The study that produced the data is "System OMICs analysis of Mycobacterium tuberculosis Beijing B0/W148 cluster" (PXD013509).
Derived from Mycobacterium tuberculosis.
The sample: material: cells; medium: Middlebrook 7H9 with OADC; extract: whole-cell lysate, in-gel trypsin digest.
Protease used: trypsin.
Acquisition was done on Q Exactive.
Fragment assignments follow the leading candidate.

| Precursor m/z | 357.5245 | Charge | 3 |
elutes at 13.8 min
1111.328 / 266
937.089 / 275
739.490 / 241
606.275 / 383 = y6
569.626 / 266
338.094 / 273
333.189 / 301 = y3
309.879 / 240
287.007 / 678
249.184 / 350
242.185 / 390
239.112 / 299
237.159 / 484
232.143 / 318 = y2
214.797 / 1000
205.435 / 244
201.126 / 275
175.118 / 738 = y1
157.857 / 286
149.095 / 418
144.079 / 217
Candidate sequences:
1. LTHIGSETGR - 0.90
PTMs: none | Elemental formula: C44H75N15O16 | Matched intensity: 22% | Backbone bonds with an ion: 4 of 9 | Taxon: Mycobacterium tuberculosis | Measured neutral mass: 1069.552 Da | Order taken from the database: L1-I4, G5-E7